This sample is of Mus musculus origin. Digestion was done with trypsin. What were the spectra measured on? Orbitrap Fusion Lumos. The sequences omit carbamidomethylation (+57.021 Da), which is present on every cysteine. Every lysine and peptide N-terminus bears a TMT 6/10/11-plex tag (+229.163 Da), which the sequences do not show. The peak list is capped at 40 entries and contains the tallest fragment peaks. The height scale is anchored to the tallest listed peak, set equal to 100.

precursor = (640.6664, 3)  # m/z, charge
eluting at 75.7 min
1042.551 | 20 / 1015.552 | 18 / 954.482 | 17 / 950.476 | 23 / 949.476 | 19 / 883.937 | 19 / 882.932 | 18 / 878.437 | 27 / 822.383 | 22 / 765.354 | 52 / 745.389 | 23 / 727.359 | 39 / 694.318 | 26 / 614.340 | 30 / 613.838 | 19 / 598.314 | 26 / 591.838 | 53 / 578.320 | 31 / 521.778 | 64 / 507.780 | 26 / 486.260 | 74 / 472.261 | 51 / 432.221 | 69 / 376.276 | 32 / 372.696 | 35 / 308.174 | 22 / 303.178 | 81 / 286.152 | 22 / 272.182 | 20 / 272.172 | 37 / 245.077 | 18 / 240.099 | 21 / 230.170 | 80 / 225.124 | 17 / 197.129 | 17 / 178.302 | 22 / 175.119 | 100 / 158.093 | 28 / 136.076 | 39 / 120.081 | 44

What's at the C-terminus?
Arginine, R.

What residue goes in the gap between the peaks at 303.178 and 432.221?
The separation is 129.043, consistent with glutamate (E) at residue mass 129.043.

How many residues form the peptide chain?
Number of residues: 14.

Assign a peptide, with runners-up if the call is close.
1. NRDEVQALAFDEQR (99%)

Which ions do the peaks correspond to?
{"120.081": "Imm-F", "158.093": "y1-17", "175.119": "y1", "230.170": "intact tag", "245.077": "int(DE)", "286.152": "y2-17", "303.178": "y2", "308.174": "b3^2", "372.696": "b4^2", "432.221": "y3", "486.260": "b6^2", "521.778": "b7^2", "578.320": "b8^2", "598.314": "b3-17", "613.838": "b9^2", "694.318": "y5", "727.359": "b4-17", "765.354": "y6", "878.437": "y7", "949.476": "y8", "954.482": "b6-17", "1042.551": "b7"}

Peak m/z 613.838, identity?
At m/z 613.838 the ion is b9^2, which denotes the first 9 residues (NRDEVQALA), charge 2+.

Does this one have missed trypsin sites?
1 skipped, after R2.